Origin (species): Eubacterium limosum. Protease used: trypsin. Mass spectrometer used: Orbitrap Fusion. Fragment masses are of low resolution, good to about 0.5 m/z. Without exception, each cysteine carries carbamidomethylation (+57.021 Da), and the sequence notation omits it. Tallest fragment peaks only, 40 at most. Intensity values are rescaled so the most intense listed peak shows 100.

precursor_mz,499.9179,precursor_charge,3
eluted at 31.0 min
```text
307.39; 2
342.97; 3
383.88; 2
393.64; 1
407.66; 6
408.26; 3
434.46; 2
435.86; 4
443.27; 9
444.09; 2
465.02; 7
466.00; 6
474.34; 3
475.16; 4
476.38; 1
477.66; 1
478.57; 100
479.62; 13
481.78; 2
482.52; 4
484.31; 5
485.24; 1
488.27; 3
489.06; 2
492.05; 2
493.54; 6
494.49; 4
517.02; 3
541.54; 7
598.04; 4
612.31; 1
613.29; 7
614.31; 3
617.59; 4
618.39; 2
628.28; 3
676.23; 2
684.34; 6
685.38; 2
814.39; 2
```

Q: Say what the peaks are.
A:
613.29,y5
684.34,y6
435.86,y7^2+
628.28,b6
407.66,b7^2+
443.27,b8^2+
614.31,y5 iso1

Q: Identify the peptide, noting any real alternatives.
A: KDPETGWAFFATK
Estimated probability: 99%

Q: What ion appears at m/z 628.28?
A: m/z 628.28 corresponds to b6, i.e. the first 6 residues (KDPETG), charge 1+.

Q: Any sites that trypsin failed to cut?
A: No cut occurred after K1, so the count is 1.